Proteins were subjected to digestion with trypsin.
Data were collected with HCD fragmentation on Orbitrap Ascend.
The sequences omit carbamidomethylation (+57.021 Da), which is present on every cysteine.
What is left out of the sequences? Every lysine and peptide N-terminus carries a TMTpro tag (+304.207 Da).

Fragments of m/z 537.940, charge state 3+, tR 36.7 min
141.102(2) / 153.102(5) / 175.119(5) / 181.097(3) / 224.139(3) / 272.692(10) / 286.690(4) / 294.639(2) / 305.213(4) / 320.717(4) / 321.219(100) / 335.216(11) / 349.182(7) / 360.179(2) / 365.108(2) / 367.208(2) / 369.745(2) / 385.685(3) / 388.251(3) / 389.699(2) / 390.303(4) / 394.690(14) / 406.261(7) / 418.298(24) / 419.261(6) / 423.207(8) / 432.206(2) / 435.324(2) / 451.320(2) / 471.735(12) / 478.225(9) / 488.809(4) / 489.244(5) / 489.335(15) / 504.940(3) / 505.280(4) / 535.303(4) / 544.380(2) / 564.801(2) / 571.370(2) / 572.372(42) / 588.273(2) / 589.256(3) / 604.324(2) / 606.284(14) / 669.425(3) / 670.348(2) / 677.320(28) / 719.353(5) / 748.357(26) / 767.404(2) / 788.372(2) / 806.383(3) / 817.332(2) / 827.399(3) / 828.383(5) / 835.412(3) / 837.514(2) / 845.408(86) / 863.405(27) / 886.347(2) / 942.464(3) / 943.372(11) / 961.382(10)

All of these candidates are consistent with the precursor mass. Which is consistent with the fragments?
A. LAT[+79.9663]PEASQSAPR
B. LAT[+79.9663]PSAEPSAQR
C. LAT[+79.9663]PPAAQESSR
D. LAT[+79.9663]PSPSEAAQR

C - LAT[+79.9663]PPAAQESSR.

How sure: 99%
Peak assignments:
* 175.119 = y1
* 294.639 = y5-H2O²⁺
* 305.213 = tag ion
* 349.182 = y3
* 390.303 = a1
* 418.298 = b1
* 423.207 = y8²⁺
* 471.735 = y9²⁺
* 478.225 = y4
* 489.335 = b2
* 505.280 = precursor-H3PO4³⁺
* 572.372 = b3-H3PO4
* 588.273 = y5-H2O
* 589.256 = y5-NH3
* 606.284 = y5
* 669.425 = b4-H3PO4
* 670.348 = b3
* 677.320 = y6
* 748.357 = y7
* 767.404 = b4
* 827.399 = y8-H2O
* 828.383 = y8-NH3
* 837.514 = b6-H3PO4
* 845.408 = y8
* 942.464 = y9